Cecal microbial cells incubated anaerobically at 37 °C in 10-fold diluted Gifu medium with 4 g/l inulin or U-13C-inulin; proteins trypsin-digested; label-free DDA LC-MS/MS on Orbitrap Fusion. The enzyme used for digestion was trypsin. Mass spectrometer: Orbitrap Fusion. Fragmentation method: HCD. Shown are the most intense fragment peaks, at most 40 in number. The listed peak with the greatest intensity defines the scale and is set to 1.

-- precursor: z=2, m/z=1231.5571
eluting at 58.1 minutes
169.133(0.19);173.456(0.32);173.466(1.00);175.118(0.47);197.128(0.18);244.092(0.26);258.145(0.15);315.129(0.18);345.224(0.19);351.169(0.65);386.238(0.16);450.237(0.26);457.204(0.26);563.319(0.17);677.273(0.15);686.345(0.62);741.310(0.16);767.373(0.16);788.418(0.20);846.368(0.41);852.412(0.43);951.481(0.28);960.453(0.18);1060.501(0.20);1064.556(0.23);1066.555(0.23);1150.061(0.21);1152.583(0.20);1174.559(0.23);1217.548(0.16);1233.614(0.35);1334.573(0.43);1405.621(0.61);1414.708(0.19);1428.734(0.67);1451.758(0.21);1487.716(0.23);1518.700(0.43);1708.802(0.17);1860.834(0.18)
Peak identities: 351.169: y3; 450.237: y4; 563.319: y5; 852.412: y8; 951.481: y9; 1064.556: y10; 457.204: b5; 386.238: y4-CH4SO; 788.418: y8-CH4SO; 1487.716: y14-CH4SO; 315.129: internal ANE
What it could be:
  AAANESFGYNEDEIVSSDIVGM(ox)K: 0.90
Formula: C104H160N26O41S | Monoisotopic mass: 2461.0955 Da | Mass error: +1.7 ppm | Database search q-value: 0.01 | Precursor neutral mass: 2461.100 Da | Stretches of unproven order: A1-E5, S6-E13, S16-D18, G21-K23